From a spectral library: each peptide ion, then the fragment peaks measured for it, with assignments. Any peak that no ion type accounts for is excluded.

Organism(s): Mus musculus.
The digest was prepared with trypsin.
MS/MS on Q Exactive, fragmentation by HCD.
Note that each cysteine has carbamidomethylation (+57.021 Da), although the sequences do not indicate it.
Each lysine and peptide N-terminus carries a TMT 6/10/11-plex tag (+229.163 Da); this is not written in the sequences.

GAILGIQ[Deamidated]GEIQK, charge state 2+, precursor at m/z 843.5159
230.170 : 100 "tag ion"
259.197 : 7 "a1"
287.192 : 25 "b1"
330.234 : 33 "a2"
358.229 : 78 "b2"
376.276 : 50 "y1"
443.318 : 27 "a3"
471.313 : 68 "b3"
487.307 : 7 "y2-NH3"
504.335 : 23 "y2"
556.403 : 7 "a4"
584.397 : 28 "b4"
617.419 : 20 "y3"
641.419 : 40 "b5"
726.508 : 6 "a6"
754.502 : 15 "b6"
803.483 : 22 "y5"
883.546 : 12 "b7"
914.514 : 5 "y6-H2O"
932.525 : 14 "y6"
940.573 : 4 "b8"
1041.609 : 4 "a9"
1069.611 : 14 "b9"
1102.631 : 20 "y8"
1215.714 : 10 "y9"
1328.794 : 4 "y10"
Confidence: very strong

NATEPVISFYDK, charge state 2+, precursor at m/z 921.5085
120.081 : 6 "imm(F)"
136.076 : 5 "imm(Y)"
197.129 : 4 "PV internal"
230.171 : 100 "tag ion"
316.218 : 8 "a1"
344.214 : 28 "b1"
376.276 : 75 "y1"
387.256 : 14 "a2"
415.251 : 23 "b2"
488.304 : 6 "a3"
491.304 : 11 "y2"
498.291 : 5 "b3-H2O"
516.299 : 20 "b3"
617.347 : 13 "a4"
627.331 : 5 "b4-H2O"
645.341 : 35 "b4"
654.367 : 8 "y3"
742.392 : 6 "b5"
801.433 : 6 "y4"
813.468 : 5 "a6"
841.463 : 12 "b6"
888.470 : 11 "y5"
954.548 : 5 "b7"
1001.552 : 8 "y6"
1197.673 : 12 "y8"
Confidence: very strong

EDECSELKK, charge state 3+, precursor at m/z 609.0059
230.171 : 100 "tag ion"
331.218 : 13 "a1"
359.213 : 20 "b1"
376.276 : 25 "y1"
423.813 : 15 "y3 2+"
474.240 : 39 "b2"
531.849 : 8 "y5 2+"
603.283 : 9 "b3"
611.865 : 10 "y6 2+"
676.386 : 14 "y7 2+"
733.900 : 10 "y8 2+"
979.387 : 16 "b6"
Confidence: very strong

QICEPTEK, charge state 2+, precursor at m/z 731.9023
230.170 : 100 "tag ion"
330.234 : 25 "a1"
358.229 : 67 "b1"
376.276 : 37 "y1"
443.318 : 8 "a2"
471.314 : 21 "b2"
505.319 : 10 "y2"
603.348 : 3 "a3"
631.342 : 14 "b3"
685.407 : 6 "y4-H2O"
703.418 : 41 "y4"
723.392 : 3 "prec-NH3 2+"
723.888 : 3 "prec-NH3 2+ isotope"
760.385 : 19 "b4"
832.460 : 3 "y5"
992.494 : 12 "y6"
1105.573 : 8 "y7"
Confidence: very strong